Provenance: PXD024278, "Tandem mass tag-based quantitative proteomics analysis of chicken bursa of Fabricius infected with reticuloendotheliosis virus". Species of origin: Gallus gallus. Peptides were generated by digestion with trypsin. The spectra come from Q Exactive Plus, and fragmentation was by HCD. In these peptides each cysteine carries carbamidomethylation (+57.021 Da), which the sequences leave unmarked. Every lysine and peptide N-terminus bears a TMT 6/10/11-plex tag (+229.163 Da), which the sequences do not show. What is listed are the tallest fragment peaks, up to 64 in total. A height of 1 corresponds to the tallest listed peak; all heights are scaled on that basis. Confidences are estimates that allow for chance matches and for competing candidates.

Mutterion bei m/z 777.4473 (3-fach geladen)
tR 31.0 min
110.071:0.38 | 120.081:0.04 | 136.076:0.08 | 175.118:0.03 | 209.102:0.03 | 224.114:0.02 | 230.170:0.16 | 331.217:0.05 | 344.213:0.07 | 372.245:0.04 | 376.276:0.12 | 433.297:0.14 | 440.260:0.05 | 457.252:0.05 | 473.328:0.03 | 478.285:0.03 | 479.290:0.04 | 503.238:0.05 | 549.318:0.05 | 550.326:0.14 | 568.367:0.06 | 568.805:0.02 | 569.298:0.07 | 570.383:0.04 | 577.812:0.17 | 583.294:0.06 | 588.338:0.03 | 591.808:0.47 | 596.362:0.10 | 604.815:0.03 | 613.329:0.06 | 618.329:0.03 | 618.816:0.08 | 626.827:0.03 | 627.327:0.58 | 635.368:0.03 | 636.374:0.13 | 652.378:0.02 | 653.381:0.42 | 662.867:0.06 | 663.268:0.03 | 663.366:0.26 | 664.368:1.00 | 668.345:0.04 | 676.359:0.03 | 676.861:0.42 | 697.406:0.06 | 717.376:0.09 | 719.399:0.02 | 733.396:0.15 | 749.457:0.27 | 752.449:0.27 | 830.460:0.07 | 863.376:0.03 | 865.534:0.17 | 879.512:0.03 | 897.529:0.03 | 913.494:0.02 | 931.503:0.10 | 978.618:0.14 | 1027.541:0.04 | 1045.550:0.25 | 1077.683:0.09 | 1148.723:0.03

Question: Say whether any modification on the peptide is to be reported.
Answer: No, there is none to report.

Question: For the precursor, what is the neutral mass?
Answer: Subtract 1.00728 from the m/z and multiply the result by 3: 2329.320 Da.

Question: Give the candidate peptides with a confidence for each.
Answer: NPFELTNHAVLLVGYGK
Conf.: 99%

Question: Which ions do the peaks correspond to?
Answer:
627.327 b9++
591.808 b8++
653.381 y4
676.861 b10++
110.071 immonium H
752.449 y5
1045.550 b7
865.534 y6
230.170 intact tag
733.396 b11++
978.618 y7
433.297 y2
376.276 y1
596.362 y3
931.503 b6
717.376 b4
1077.683 y8
618.816 b9-NH3++
136.076 immonium Y
344.213 b1
830.460 b5
583.294 b8-NH3++
668.345 b10-NH3++
1027.541 b7-H2O
120.081 immonium F
209.102 internal HA
1148.723 y9
588.338 b3
635.368 y4-H2O
913.494 b6-H2O

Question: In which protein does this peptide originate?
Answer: Dipeptidyl peptidase 1 (CTSC, A0A8V0XNR7), residues 395 to 411.